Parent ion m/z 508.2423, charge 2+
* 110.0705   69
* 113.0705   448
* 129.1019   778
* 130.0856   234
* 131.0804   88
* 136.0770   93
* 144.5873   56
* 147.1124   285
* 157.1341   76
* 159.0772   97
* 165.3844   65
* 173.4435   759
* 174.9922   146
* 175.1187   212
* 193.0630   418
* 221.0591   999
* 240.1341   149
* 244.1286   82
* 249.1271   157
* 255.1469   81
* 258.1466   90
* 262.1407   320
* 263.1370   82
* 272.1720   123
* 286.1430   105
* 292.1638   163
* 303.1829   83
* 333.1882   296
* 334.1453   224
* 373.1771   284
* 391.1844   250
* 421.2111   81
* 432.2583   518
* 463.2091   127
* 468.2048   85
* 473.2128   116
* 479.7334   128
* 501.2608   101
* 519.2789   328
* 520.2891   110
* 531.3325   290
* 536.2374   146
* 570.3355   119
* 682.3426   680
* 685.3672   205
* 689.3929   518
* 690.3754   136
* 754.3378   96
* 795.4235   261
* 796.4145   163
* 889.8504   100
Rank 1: GM(+31.99)IYKEDK, 90%
Modified residues: dioxidation on M2; Formula: C43H70N10O16S; Theoretical neutral mass: 1014.4692 Da; Precursor error: +0.8 ppm; Intensity explained: 53%; Bonds covered: 7 of 7; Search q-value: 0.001; Protein's organism: Fusobacterium nucleatum; Order taken from the database: none
Peaks accounted for:
129.10  y1-H2O
130.09  y1-NH3
136.08  immonium Y
147.11  y1
193.06  a2
221.06  b2
240.13  internal KE-H2O
244.13  y2-H2O
258.15  internal KE
262.14  y2
292.16  internal YK
334.15  b3
373.18  y3-H2O
391.18  y3
421.21  internal YKE
479.73  y7^2
501.26  y4-H2O
519.28  y4
536.24  internal YKED
682.34  y5
754.34  b6
795.42  y6

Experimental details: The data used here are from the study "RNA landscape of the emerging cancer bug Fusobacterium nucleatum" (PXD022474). Taxonomy: Fusobacterium nucleatum subsp. nucleatum ATCC 23726. The enzyme used for digestion was trypsin. Acquisition: HCD on Orbitrap Fusion.